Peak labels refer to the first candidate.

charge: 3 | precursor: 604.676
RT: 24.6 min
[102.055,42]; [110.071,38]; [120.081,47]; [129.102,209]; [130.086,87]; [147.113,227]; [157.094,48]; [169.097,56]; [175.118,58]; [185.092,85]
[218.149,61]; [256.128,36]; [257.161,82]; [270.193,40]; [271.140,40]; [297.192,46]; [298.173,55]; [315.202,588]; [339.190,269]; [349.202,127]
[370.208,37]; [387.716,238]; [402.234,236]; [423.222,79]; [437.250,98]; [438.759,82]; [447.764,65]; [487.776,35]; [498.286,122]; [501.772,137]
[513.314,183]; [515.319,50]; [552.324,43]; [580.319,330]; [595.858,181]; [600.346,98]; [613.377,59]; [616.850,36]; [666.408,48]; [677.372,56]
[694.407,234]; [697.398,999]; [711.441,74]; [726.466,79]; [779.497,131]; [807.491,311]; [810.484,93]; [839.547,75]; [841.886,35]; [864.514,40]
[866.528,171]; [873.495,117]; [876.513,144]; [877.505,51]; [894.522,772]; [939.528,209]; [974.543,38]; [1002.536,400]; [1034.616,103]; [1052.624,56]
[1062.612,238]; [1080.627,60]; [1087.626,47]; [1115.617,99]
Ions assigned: 102.06 (immonium E) | 169.10 (b2) | 175.12 (y1) | 185.09 (internal-PS) | 256.13 (internal-PSA) | 257.16 (y5 2+) | 298.17 (internal-LPS) | 339.19 (b7 2+) | 349.20 (y7 2+) | 387.72 (b8 2+) | 423.22 (internal-PPVE) | 437.25 (b9 2+) | 501.77 (b10 2+) | 513.31 (y5) | 552.32 (a6) | 580.32 (b6) | 600.35 (y6) | 616.85 (y12 2+) | 677.37 (b7) | 697.40 (y7) | 810.48 (y8) | 873.50 (b9) | 939.53 (y9) | 974.54 (a10) | 1002.54 (b10) | 1087.63 (a11) | 1115.62 (b11)
Proposed peptide: APRPSAPPVELPSPAVAR
Conf.: firm, 99%
Modifications: none
Theoretical neutral mass: 1811.0054 Da
Bond coverage: 10 of 17
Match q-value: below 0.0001
Protein: Uncharacterized protein (Amuc_0715, B2UQ17)
Taxon: Akkermansia muciniphila
Apparently also in the isolation window: RLPMPVLSPAK/2 at m/z 604.86, with 147.11 (y1) | 218.15 (y2) | 270.19 (b2) | 315.20 (y3) | 402.23 (y4) | 498.29 (b4) | 515.32 (y5) | 694.41 (b6) | 711.44 (y7) | 807.49 (b7) | 894.52 (b8) | 1062.61 (b10)

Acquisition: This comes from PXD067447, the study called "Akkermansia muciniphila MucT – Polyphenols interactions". The origin of the sample is Akkermansia muciniphila ATCC BAA-835. Recorded for this sample: strain: MucT (ATCC BAA-835); material: cells; medium: basal medium; treatment: vehicle control; time: 21 h. The protease here was trypsin. The measurements used Orbitrap Exploris 480 as the mass spectrometer and HCD for fragmentation.